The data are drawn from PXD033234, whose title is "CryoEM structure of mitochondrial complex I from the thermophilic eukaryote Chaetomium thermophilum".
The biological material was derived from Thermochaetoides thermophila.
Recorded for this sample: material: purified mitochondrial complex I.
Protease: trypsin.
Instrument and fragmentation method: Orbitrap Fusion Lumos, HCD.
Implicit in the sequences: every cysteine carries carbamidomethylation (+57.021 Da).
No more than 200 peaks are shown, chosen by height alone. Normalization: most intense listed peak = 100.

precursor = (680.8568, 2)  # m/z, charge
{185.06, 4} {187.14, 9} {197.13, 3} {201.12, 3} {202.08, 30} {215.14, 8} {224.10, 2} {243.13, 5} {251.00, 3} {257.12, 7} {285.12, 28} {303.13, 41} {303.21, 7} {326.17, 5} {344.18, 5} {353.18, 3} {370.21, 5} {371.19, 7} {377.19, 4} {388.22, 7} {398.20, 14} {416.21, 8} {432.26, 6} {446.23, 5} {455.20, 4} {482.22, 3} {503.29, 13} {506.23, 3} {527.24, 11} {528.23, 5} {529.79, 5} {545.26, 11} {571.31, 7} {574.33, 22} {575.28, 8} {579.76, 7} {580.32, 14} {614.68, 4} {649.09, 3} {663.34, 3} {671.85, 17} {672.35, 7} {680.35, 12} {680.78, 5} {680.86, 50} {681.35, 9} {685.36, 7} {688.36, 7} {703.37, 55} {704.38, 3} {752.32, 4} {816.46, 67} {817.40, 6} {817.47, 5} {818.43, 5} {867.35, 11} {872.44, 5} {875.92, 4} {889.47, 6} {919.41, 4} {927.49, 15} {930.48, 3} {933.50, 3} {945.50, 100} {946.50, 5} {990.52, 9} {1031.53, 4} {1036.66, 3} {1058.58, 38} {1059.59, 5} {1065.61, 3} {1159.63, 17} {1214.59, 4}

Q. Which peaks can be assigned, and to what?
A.
303.21,y(2)
432.26,y(3)
503.29,y(4)
574.33,y(5)
703.37,y(6)
816.46,y(7)
945.50,y(8)
1058.58,y(9)
529.79,y(9)++
1159.63,y(10)
580.32,y(10)++
202.08,b(2)
303.13,b(3)
416.21,b(4)
545.26,b(5)
1214.59,b(11)
685.36,y(6)-H2O
927.49,y(8)-H2O
571.31,y(10)-H2O++
185.06,b(2)-NH3
285.12,b(3)-H2O
398.20,b(4)-H2O
527.24,b(5)-H2O
528.23,b(5)-NH3
388.22,a(4)
671.85,precursor-H2O++
680.86,precursor++
187.14,internal TL-CO
197.13,internal TL-H2O
215.14,internal TL
243.13,internal LE
326.17,internal TLE-H2O
344.18,internal TLE
672.35,precursor-H2O++ 13C
681.35,precursor++ 13C
704.38,y(6) 13C
946.50,y(8) 13C
1059.59,y(9) 13C

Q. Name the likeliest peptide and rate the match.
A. SNTLEIEAAERK, confident

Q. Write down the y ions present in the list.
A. y2, y3, y4, y5, y6, y7, y8, y9 and y10.